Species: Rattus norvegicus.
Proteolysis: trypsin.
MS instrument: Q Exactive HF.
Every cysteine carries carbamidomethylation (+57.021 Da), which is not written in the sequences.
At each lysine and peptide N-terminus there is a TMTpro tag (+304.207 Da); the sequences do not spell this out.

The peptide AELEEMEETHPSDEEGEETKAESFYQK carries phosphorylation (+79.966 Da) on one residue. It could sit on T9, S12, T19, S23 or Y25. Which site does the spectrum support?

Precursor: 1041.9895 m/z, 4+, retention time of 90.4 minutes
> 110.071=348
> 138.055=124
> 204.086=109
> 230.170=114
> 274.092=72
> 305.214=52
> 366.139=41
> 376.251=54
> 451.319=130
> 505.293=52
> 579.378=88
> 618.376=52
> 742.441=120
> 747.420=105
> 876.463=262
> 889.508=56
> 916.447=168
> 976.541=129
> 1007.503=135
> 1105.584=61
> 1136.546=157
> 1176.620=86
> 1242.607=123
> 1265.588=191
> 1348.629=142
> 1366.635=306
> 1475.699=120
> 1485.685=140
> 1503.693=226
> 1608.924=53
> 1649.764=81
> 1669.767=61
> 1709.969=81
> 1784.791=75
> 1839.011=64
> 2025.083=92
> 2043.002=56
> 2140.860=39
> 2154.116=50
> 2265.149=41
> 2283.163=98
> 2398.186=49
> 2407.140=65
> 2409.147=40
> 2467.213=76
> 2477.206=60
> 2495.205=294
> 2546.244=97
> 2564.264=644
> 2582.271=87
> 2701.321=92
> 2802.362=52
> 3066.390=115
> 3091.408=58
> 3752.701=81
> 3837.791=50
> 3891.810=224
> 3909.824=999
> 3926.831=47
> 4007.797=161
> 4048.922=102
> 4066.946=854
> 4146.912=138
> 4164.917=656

S12, not T9, is consistent with b9+ at 1366.635 and b10+ at 1503.693. The observation of y9+ at 1709.969, y12+ at 2025.083 and y14+ at 2283.163 is consistent with S12 and inconsistent with T19. The ions y5+ at 976.541, y12+ at 2025.083 and y14+ at 2283.163 fit S12 and not S23. The site is S12: AELEEMEETHPS[+79.9663]DEEGEETKAESFYQK.

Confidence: high
Fragment assignments: {"4164.917": "p+", "2564.264": "y17-H3PO4+", "110.071": "immonium H", "1366.635": "b9+", "876.463": "b5+", "1503.693": "b10+", "1265.588": "b8+", "1136.546": "b7+", "1348.629": "b9-H2O+", "1485.685": "b10-H2O+", "1007.503": "b6+", "451.319": "y1+", "976.541": "y5+", "742.441": "y3+", "1475.699": "a10+", "747.420": "b4+", "2283.163": "y14+", "2025.083": "y12+", "2701.321": "y18-H3PO4+", "579.378": "y2+", "1176.620": "y7+", "1709.969": "y9+", "2467.213": "y16-H3PO4+", "1784.791": "b13-H3PO4+", "1839.011": "y10+", "1669.767": "b12-H3PO4+", "1105.584": "y6+", "3091.408": "b22-H3PO4+", "889.508": "y4+", "376.251": "b1+", "1608.924": "y8+", "2802.362": "y19-H3PO4+", "505.293": "b2+", "305.214": "cleaved tag", "618.376": "b3+", "2154.116": "y13+", "2398.186": "y15+", "2265.149": "y14-H2O+", "2140.860": "b15+"}